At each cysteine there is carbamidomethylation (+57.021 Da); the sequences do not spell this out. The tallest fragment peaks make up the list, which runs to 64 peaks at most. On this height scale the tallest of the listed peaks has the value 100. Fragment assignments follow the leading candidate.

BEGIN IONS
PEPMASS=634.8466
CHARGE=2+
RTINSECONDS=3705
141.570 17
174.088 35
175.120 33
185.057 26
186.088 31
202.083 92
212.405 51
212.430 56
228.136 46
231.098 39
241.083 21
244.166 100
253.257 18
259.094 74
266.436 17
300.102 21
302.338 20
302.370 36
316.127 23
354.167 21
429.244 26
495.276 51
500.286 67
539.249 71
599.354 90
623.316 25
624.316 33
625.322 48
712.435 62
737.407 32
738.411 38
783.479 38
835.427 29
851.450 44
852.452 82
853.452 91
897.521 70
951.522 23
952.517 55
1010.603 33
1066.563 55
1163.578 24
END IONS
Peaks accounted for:
244.166: y2 +PK
429.244: y4 +GQ
500.286: y5 +A
599.354: y6 +V
712.435: y7 +L
783.479: y8 +A
897.521: y9 +N
1010.603: y10 +I
259.094: b2 +EE
241.083: b2-H2O
354.167: b3-H2O
539.249: b5-H2O
231.098: a2
228.136: int VAG
Peptide candidates:
1) EEINALVAGQPK [99%]
Calculated mass: 1267.6772 Da
Precursor error: +1.1 ppm
Share of listed intensity explained: 41%
Bonds covered: 8 of 11
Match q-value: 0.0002
Protein match: Glycine dehydrogenase (decarboxylating), mitochondrial (GCV2, P49095)
Position in protein: 950-961
Organism: Saccharomyces cerevisiae
Precursor neutral mass: 1267.679 Da

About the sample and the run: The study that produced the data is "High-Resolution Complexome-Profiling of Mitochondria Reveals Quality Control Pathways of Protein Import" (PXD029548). Organism: Saccharomyces cerevisiae. Recorded for this sample: material: isolated mitochondria; extract: digitonin-solubilised protein complexes, blue native gel slice; fraction: gel slice 113. Peptides were generated by digestion with trypsin. Measured on Orbitrap Exploris 480.